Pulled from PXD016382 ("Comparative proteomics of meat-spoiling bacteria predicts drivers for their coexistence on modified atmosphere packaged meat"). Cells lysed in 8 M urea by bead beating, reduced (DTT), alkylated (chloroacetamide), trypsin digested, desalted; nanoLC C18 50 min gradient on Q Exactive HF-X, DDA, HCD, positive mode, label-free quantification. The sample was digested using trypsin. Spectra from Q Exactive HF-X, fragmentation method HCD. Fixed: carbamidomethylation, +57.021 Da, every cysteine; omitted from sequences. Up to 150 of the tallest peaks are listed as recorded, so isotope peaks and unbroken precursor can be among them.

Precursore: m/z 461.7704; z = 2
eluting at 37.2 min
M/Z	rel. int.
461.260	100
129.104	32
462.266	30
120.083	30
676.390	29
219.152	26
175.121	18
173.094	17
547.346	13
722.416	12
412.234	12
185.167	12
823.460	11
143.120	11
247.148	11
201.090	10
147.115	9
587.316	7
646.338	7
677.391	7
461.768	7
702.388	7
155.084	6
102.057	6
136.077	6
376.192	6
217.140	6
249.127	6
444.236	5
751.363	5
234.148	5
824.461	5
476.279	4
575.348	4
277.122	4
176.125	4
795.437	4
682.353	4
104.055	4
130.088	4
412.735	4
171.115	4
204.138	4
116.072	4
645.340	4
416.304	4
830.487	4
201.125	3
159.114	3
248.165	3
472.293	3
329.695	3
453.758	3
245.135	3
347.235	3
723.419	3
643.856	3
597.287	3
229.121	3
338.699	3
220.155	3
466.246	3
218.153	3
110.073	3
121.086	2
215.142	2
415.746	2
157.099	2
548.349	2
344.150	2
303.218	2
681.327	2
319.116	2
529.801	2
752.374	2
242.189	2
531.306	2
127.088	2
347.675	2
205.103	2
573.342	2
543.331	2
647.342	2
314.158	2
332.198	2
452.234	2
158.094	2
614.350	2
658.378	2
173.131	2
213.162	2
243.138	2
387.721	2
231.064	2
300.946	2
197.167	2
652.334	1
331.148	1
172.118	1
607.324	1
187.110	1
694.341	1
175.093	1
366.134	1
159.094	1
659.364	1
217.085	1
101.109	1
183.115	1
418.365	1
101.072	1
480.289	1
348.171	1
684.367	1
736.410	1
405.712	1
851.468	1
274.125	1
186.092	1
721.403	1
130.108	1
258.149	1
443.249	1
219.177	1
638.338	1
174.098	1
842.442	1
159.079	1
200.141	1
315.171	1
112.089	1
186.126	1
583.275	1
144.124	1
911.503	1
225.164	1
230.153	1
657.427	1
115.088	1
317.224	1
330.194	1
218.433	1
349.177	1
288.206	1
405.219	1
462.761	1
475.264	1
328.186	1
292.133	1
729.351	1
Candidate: VFEMIKR
Posterior probability: 99%
Modifications: none | Calculated monoisotopic mass: 921.5106 Da | Error: +16.9 ppm | Matched intensity: 31% | Cleavages seen: 6 of 6 | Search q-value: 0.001 | Protein: UvrABC system protein A (uvrA, A0AAW9JU16) | Protein positions: 167-173 | Protein's organism: Carnobacterium maltaromaticum | Neutral mass: 921.526 Da
Ion assignments: 101.109 (immonium K) | 102.057 (immonium E) | 104.055 (immonium M) | 112.089 (immonium R-NH3) | 120.083 (immonium F) | 121.086 (immonium F 13C) | 158.094 (y1-NH3) | 175.121 (y1) | 176.125 (y1 13C) | 219.152 (a2) | 220.155 (a2 13C) | 247.148 (b2) | 303.218 (y2) | 329.695 (y5-H2O++) | 330.194 (y5-H2O++ 13C) | 338.699 (y5++) | 376.192 (b3) | 412.234 (y6++) | 412.735 (y6++ 13C) | 416.304 (y3) | 461.768 (p++) | 547.346 (y4) | 548.349 (y4 13C) | 658.378 (y5-H2O) | 659.364 (y5-NH3) | 676.390 (y5) | 677.391 (y5 13C) | 823.460 (y6) | 824.461 (y6 13C)
Probably co-isolated: VIDDLKEQINAK [z=3] - 147.115 (y1) | 213.162 (b2) | 218.153 (y2) | 332.198 (y3) | 573.342 (y5) | 702.388 (y6) | 830.487 (y7)